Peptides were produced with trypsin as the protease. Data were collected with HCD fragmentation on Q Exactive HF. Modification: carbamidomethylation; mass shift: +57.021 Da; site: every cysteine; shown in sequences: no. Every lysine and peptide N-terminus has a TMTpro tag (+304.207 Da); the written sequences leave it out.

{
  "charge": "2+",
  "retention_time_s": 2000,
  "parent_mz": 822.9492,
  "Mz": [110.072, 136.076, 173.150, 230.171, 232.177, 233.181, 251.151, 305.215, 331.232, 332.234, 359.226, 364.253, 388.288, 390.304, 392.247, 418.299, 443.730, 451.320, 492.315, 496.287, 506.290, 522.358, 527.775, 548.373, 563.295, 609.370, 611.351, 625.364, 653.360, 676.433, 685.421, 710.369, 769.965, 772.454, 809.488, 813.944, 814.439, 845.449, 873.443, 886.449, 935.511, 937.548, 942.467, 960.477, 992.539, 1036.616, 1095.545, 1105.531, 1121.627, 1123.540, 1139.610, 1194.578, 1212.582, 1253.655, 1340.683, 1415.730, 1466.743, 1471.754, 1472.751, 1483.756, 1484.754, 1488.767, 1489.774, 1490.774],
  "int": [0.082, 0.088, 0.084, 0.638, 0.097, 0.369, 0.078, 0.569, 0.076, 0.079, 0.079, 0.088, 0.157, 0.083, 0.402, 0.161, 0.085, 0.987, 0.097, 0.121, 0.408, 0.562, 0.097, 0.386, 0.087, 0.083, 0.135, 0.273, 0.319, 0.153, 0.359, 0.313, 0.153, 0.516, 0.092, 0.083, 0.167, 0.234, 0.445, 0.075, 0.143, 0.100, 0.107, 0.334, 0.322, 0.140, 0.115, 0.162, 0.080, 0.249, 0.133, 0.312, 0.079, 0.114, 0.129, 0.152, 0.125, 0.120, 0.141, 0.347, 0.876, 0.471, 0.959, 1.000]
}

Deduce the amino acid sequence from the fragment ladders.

The neutral mass of the precursor (m/z 822.9492, 2+) is 1643.884 Da.

y ladder, starting at 19.018 for water plus a proton, read from the C-terminus:
y1 451.320: +432.302 = K(+304.21)
y2 522.358: +71.038 = A
y3 685.421: +163.063 = Y
y4 772.454: +87.033 = S
y5 935.511: +163.057 = Y
y6 992.539: +57.028 = G
y7 1139.610: +147.071 = F
y8 1253.655: +114.045 = N
MH+ minus the last y ion: 391.24 = S with the terminal +304.21

Reading the b ions from the N-terminus, with a proton (1.007) as the start:
b1 392.247: +391.240 = S with the terminal +304.21
b2 506.290: +114.043 = N
b3 653.360: +147.070 = F
b5 873.443: +220.083 = a gap, perhaps G + Y
b6 960.477: +87.034 = S
b7 1123.540: +163.063 = Y
b8 1194.578: +71.038 = A
Subtracting water and the last b ion from MH+: 432.30 = K(+304.21)

Peptide matched to the spectrum: SNFGYSYAK, computed mass 1643.880 Da.

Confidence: near certain, 99%
Assigned peaks: [(136.08, "immonium Y"), (305.22, "intact tag"), (364.25, "a1"), (392.25, "b1"), (451.32, "y1"), (506.29, "b2"), (522.36, "y2"), (625.36, "a3"), (653.36, "b3"), (685.42, "y3"), (772.45, "y4"), (813.94, "precursor-H2O++"), (814.44, "precursor-NH3++"), (845.45, "a5"), (873.44, "b5"), (935.51, "y5"), (942.47, "b6-H2O"), (960.48, "b6"), (992.54, "y6"), (1095.55, "a7"), (1105.53, "b7-H2O"), (1123.54, "b7"), (1139.61, "y7"), (1194.58, "b8"), (1253.66, "y8")]